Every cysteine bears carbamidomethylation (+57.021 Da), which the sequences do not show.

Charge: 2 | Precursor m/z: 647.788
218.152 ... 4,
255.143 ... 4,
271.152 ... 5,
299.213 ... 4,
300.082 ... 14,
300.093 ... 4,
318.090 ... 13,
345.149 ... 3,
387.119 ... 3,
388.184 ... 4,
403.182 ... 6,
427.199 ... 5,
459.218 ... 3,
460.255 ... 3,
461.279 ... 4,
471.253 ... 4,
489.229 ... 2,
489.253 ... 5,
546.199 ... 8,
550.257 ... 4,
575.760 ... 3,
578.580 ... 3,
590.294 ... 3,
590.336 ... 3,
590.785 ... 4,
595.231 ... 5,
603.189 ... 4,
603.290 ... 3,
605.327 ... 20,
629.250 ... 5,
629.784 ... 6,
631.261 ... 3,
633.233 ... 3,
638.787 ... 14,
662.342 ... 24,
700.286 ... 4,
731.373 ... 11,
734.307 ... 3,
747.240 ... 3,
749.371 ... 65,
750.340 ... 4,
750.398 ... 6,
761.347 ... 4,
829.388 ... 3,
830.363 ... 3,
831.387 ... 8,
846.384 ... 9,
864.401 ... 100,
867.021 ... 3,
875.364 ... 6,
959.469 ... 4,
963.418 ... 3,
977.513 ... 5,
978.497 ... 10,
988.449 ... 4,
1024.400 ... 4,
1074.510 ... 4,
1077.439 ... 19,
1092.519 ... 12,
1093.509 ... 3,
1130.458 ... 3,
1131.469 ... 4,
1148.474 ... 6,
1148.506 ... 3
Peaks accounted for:
- y9, 864.401
- y8, 749.371
- y7, 662.342
- y6, 605.327
- b11, 1077.439
- b3-H2O, 300.082
- parent-H2O²⁺, 638.787
- b3, 318.090
- y11, 1092.519
- y8-H2O, 731.373
- y9-H2O, 846.384
- b5, 546.199
- b12, 1148.474
- y10²⁺, 489.253
- b12-H2O 13C, 1131.469
- int GSKD, 388.184
- y11-H2O, 1074.510
- y10-H2O, 959.469
- y4, 461.279
- y2, 218.152
- b12-H2O, 1130.458
- b6, 633.233
Top candidate: DSDIDSGGSKDAK
Confidence in the match: 0.99
Mods: none | Matched intensity: 67% | Observed mass: 1293.561 Da | Residues whose order the peaks leave open: D1-S2, G8-S9, K10-D11

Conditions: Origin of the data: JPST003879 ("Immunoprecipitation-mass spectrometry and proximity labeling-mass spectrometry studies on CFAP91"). The biological material was derived from Mus musculus. Experimental condition: method: nanoLC-MS/MS, timsTOF Pro. Digested with trypsin.